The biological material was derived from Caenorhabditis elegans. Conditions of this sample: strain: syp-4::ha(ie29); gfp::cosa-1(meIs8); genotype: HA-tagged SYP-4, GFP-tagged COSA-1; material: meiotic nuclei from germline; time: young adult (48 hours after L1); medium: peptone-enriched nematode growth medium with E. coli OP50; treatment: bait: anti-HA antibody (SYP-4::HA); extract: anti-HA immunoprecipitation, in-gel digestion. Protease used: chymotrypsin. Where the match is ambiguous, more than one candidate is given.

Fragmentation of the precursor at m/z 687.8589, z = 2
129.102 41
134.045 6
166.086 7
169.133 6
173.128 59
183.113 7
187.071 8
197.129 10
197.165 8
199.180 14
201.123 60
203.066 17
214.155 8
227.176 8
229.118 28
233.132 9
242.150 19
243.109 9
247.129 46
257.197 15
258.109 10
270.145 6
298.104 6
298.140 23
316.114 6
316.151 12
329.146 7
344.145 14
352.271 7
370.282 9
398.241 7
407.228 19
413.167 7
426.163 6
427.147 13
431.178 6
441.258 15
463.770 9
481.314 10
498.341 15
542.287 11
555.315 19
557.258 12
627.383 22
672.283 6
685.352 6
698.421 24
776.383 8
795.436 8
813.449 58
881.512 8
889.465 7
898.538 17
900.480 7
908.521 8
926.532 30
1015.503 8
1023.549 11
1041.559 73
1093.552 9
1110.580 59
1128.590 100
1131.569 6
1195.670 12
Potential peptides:
* KKLQEADLDSLD (prob. 99%)
Mods: none | Precursor error: -0.4 ppm | Matched intensity: 72% | Bond coverage: 10 of 11 | Precursor neutral mass: 1373.703 Da
Peak assignments:
m/z 134.05: y1
m/z 173.13: internal SL-28
m/z 183.11: internal SL-18
m/z 187.07: internal AD
m/z 201.12: internal SL
m/z 203.07: internal DS
m/z 214.16: internal LQ-28
m/z 229.12: y2-18
m/z 242.15: internal LQ
m/z 247.13: y2
m/z 257.20: b2
m/z 258.11: internal QE
m/z 298.10: internal EAD-18
m/z 316.11: internal EAD
m/z 316.15: y3-18
m/z 329.15: internal QEA
m/z 344.15: internal DLD
m/z 352.27: b3-18
m/z 370.28: b3
m/z 407.23: b7^2+
m/z 431.18: y4-18
m/z 463.77: b8^2+
m/z 481.31: b4-17
m/z 498.34: b4
m/z 627.38: b5
m/z 698.42: b6
m/z 795.44: b7-18
m/z 813.45: b7
m/z 898.54: a8
m/z 908.52: b8-18
m/z 926.53: b8
m/z 1023.55: b9-18
m/z 1041.56: b9
m/z 1110.58: b10-18
m/z 1128.59: b10